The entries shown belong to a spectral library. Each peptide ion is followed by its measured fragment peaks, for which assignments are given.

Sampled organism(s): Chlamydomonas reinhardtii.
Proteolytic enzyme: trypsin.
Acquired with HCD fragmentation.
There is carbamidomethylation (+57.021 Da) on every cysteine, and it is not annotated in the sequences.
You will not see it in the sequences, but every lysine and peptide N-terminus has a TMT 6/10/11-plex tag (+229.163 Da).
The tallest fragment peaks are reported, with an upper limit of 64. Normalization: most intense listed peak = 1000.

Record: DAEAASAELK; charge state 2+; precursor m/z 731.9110
• 136.0753 — 40
• 141.3393 — 34
• 144.1374 — 38
• 145.0884 — 34
• 158.1290 — 47
• 160.9389 — 37
• 163.5989 — 39
• 169.0963 — 34
• 175.1184 — 87
• 175.1556 — 63
• 188.1589 — 75
• 209.2566 — 37
• 230.1691 — 1000 (cleaved tag)
• 247.1954 — 50
• 248.1795 — 53
• 273.2111 — 78
• 279.2998 — 36
• 286.4524 — 42
• 333.2333 — 45
• 345.1959 — 429 (b1+)
• 376.2741 — 690 (y1+)
• 385.1703 — 38
• 388.2375 — 76 (a2+)
• 416.2322 — 221 (b2+)
• 431.1813 — 44
• 441.5728 — 41
• 489.3585 — 396 (y2+)
• 517.2800 — 153 (a3+)
• 545.2739 — 538 (b3+)
• 556.3657 — 43
• 616.3109 — 364 (b4+)
• 618.4005 — 79 (y3+)
• 659.3530 — 46 (a5+)
• 687.3468 — 276 (b5+)
• 689.4372 — 153 (y4+)
• 699.8104 — 166
• 722.9050 — 72 (precursor-H2O++)
• 746.3920 — 45
• 756.3711 — 82 (b6-H2O+)
• 774.3788 — 311 (b6+)
• 776.4680 — 220 (y5+)
• 815.2567 — 44
• 817.4209 — 70 (a7+)
• 827.4041 — 93 (b7-H2O+)
• 845.4177 — 188 (b7+)
• 847.5038 — 193 (y6+)
• 918.5436 — 253 (y7+)
• 946.2880 — 70
• 946.3815 — 65
• 946.4643 — 69 (a8+)
• 974.4611 — 519 (b8+)
• 1047.5872 — 88 (y8+)
• 1087.5443 — 91 (b9+)
• 1100.9181 — 42
• 1118.6246 — 216 (y9+)
• 1233.6481 — 54
• 1240.4854 — 46
• 1288.6777 — 57
• 1305.6871 — 665
• 1306.6854 — 706
Conf.: secure

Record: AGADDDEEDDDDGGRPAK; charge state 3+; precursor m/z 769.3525
• 112.0865 — 21 (immonium R-NH3)
• 115.0863 — 29
• 173.1490 — 23
• 175.1558 — 21
• 176.1589 — 27
• 188.1590 — 62
• 230.1584 — 22
• 230.1693 — 461 (cleaved tag)
• 231.0598 — 28 (int DD)
• 254.1239 — 21
• 271.1501 — 80 (int GGR)
• 272.6854 — 121 (y3++)
• 273.2115 — 100 (a1+)
• 301.2062 — 144 (b1+)
• 346.0861 — 23 (int DDD)
• 358.2271 — 114 (b2+)
• 376.2742 — 200 (y1+)
• 387.2385 — 20
• 401.2697 — 24 (a3+)
• 407.2574 — 19
• 407.7570 — 1000 (y6++)
• 407.7844 — 27
• 429.2638 — 90 (b3+)
• 447.3104 — 98 (y2+)
• 457.2542 — 26
• 465.2707 — 369 (y7++)
• 522.7833 — 204 (y8++)
• 544.2926 — 266 (b4+)
• 544.3633 — 602 (y3+)
• 580.2960 — 171 (y9++)
• 637.8088 — 91 (y10++)
• 657.3811 — 80
• 659.3173 — 217 (b5+)
• 660.3887 — 44
• 757.8457 — 26 (y12-H2O++)
• 763.3469 — 22 (precursor-H2O+++)
• 763.6797 — 70 (precursor-NH3+++)
• 766.8517 — 76 (y12++)
• 767.3544 — 121 (y12++ 13C)
• 772.4058 — 46
• 774.3453 — 282 (b6+)
• 774.4124 — 34
• 814.5071 — 71 (y6+)
• 824.3660 — 70 (y13++)
• 881.8770 — 70 (y14++)
• 887.4379 — 21
• 903.3875 — 86 (b7+)
• 939.8943 — 24
• 974.8960 — 27
• 1003.4245 — 23 (y17++)
• 1003.9213 — 69
• 1032.4294 — 62 (b8+)
• 1039.4432 — 50
• 1044.5593 — 26 (y8+)
• 1065.9480 — 20
• 1066.4474 — 55
• 1074.9624 — 132
• 1075.4609 — 257
• 1147.4568 — 102 (b9+)
• 1159.5911 — 25 (y9+)
• 1262.4814 — 86 (b10+)
• 1274.6116 — 23 (y10+)
• 1377.5143 — 100 (b11+)
• 1492.5277 — 117 (b12+)
Conf.: secure